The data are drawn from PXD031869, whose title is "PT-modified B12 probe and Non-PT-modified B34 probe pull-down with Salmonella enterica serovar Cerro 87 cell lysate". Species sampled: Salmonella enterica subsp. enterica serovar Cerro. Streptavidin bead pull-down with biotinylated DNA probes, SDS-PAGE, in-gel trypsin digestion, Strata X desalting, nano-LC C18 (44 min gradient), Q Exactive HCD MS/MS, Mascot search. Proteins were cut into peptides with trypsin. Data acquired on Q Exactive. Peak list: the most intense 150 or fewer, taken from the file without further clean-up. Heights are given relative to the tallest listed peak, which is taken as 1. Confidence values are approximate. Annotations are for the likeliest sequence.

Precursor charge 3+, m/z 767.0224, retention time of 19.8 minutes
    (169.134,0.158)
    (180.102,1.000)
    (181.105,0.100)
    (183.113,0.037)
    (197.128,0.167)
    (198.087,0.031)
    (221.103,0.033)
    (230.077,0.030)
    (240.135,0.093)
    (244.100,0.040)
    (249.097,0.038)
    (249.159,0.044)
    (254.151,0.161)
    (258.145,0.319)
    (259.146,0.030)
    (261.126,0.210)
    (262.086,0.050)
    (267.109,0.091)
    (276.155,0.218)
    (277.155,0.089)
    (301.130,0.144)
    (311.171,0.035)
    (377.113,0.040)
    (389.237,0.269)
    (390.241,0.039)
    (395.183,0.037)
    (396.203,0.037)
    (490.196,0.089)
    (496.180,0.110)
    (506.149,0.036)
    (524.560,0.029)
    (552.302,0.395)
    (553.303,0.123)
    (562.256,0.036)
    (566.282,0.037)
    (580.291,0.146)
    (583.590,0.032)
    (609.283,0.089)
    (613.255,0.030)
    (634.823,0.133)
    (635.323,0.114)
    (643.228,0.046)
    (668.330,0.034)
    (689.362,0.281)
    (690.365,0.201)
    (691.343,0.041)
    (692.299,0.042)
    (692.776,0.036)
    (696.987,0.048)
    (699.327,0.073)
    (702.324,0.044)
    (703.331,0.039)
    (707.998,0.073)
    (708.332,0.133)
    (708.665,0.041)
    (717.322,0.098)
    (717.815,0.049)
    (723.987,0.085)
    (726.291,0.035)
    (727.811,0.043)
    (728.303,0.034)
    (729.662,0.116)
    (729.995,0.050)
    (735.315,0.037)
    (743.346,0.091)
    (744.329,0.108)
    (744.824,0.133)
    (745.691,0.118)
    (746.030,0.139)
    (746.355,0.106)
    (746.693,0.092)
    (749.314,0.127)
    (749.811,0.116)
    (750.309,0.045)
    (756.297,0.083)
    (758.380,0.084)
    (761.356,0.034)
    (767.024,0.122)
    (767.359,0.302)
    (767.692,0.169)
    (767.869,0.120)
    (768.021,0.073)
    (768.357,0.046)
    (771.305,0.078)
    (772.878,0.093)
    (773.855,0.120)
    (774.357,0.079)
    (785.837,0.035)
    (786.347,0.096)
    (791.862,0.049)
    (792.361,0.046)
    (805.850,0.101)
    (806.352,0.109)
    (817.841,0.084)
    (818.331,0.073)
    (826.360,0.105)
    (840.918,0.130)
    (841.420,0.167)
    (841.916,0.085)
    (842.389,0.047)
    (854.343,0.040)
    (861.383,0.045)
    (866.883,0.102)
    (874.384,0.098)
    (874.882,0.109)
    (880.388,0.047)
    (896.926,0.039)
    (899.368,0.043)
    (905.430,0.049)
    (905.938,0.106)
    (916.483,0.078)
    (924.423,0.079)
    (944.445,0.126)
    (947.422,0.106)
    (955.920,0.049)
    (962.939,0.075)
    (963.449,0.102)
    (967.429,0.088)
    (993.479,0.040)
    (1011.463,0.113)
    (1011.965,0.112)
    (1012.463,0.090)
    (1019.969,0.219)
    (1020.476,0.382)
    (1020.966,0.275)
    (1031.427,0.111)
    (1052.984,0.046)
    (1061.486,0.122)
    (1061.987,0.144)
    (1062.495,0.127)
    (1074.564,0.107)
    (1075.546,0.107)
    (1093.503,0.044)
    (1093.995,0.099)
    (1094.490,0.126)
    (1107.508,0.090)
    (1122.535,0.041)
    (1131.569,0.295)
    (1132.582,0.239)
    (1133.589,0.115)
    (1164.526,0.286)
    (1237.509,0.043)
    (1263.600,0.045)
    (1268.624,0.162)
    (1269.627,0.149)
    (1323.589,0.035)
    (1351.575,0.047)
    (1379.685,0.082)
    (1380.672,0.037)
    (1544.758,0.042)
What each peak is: 276.155 is y2 +EK, 389.237 is y3 +L, 552.302 is y4 +Y, 689.362 is y5 +H, 916.483 is y7 +NI, 1074.564 is y9 +GT, 1131.569 is y10 +G, 566.282 is y10++, 1268.624 is y11 +H, 634.823 is y11++, 840.918 is y14++ +HFQ, 905.430 is y15++ +E, 962.939 is y16++ +D, 1019.969 is y17++ +N, 1093.503 is y18++ +M(ox), 261.126 is b2 +IM(ox), 490.196 is b4 +ND, 756.297 is b6 +EH, 1031.427 is b8 +FQ, 613.255 is b10++ +HG, 692.299 is b12++ +GT, 749.314 is b13++ +N, 805.850 is b14++ +I, 874.384 is b15++ +H, 955.920 is b16++ +Y, 258.145 is y2-H2O, 1379.685 is y12-NH3, 896.926 is y15-NH3++, 1011.463 is y17-NH3++, 1061.486 is y18-CH4SO++, 197.128 is b2-CH4SO, 311.171 is b3-CH4SO, 967.429 is b8-CH4SO, 728.303 is a6, 745.691 is p-CH4SO+++, 761.356 is p-NH3+++, 767.024 is p+++, 377.113 is int(M(ox)ND), 496.180 is int(NDEH), 259.146 is y2-H2O M+1, 277.155 is y2 M+1, 390.241 is y3 M+1, 553.303 is y4 M+1, 635.323 is y11++ M+1, 690.365 is y5 M+1, 746.030 is p-CH4SO+++ M+1, 749.811 is b13++ M+1, 750.309 is b13++ M+2, 767.359 is p+++ M+1, 767.692 is p+++ M+2, 768.021 is p+++ M+3, 806.352 is b14++ M+1, 841.420 is y14++ M+1, 841.916 is y14++ M+2, 874.882 is b15++ M+1, 905.938 is y15++ M+1, 963.449 is y16++ M+1, 1011.965 is y17-NH3++ M+1, 1012.463 is y17-NH3++ M+2, 1020.476 is y17++ M+1, 1061.987 is y18-CH4SO++ M+1, 1062.495 is y18-CH4SO++ M+2, 1093.995 is y18++ M+1, 1094.490 is y18++ M+2, 1132.582 is y10 M+1, 1133.589 is y10 M+2, 1269.627 is y11 M+1
Top hit: IM(ox)NDEHFQHGGTNIHYLEK, very strong, 99%
Modified residues: oxidation on M2; Calculated mass: 2298.0488 Da; Mass error: -1.5 ppm; Explained intensity: 55%; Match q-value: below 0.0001; From protein: Biotin carboxylase (accC, A0A2T9Q3M6); Species: Salmonella enterica